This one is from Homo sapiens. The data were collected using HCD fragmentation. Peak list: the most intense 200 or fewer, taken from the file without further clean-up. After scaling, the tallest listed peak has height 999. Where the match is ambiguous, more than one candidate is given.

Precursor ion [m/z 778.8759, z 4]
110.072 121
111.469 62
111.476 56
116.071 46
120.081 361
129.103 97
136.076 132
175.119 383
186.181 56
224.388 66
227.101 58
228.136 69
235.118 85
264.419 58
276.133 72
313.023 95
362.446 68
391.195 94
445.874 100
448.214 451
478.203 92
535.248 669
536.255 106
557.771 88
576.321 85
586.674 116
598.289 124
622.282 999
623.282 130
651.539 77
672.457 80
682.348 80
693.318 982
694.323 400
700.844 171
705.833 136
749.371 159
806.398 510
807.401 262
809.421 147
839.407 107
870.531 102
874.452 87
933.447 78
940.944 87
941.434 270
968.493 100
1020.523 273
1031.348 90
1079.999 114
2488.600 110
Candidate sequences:
1. ESHKDEIFQVQWSPHNETILASSGTDR picked at isotope +1, 90%
Mods: none
Monoisotopic mass: 3110.4694 Da
Explained intensity: 74%
Cleavages seen: 11 of 26
Protein's organism: Homo sapiens
Observed mass: 3111.474 Da (M+1 peak)
Residues whose order the peaks leave open: E1-Q9, V10-S13, H15-E17, T18-I19, T25-D26
Fragment annotation: 175.119 (y1 +R) | 391.195 (y3 +TD) | 448.214 (y4 +G) | 535.248 (y5 +S) | 622.282 (y6 +S) | 693.318 (y7 +A) | 806.398 (y8 +L) | 1020.523 (y10 +TI) | 700.844 (y13++ +HNE) | 749.371 (y14++ +P) | 557.771 (b9++) | 940.944 (y17-H2O++) | 941.434 (y17-NH3++) | 598.289 (b10-H2O++) | 228.136 (int QV) | 235.118 (int PH) | 276.133 (int FQ) | 478.203 (int PHNE) | 110.072 (Imm-H) | 120.081 (Imm-F) | 536.255 (y5 M+1) | 623.282 (y6 M+1) | 694.323 (y7 M+1) | 807.401 (y8 M+1)